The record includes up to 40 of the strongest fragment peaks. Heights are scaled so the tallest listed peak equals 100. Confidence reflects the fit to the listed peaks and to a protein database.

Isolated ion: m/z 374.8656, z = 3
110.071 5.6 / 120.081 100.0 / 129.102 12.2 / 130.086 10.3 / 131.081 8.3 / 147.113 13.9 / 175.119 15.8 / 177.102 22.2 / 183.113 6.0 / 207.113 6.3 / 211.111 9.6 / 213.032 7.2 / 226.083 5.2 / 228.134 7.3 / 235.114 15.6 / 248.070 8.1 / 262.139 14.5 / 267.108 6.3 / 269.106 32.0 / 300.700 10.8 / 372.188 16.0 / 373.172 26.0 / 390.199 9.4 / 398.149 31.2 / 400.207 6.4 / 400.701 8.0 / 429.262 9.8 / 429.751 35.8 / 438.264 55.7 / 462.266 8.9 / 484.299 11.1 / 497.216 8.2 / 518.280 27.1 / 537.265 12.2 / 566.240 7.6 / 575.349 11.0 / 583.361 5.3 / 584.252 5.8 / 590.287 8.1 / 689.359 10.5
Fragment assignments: 120.081 (immonium F) | 438.264 (y7^2) | 429.751 (y7-NH3^2) | 518.280 (y8^2) | 175.119 (y1) | 484.299 (y4-NH3) | 300.700 (y5^2) | 248.070 (b2)
Putative peptide: SC[+57.0215]QFVAVRR (confidence 0.99)
Chemical formula: C47H79N17O13S
Theoretical neutral mass: 1121.5764 Da
Intensity explained: 42%
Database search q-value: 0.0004
Precursor neutral mass: 1121.575 Da
Order not shown by the fragments: Q3-F4, V5-R8

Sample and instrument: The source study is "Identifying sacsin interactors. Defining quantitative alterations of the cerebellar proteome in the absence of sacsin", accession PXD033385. Species in the dataset: Homo sapiens and Mus musculus. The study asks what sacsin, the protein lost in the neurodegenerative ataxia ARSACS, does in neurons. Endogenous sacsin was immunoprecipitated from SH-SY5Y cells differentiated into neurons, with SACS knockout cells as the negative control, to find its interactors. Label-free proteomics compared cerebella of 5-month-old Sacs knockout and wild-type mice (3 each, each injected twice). Recorded for this sample: strain: C57BL/6; material: cerebellum; genotype: Sacs knockout; extract: whole tissue lysate (8 M urea); method: Orbitrap Exploris 480. Proteins were subjected to digestion with trypsin. Fragmentation used: HCD.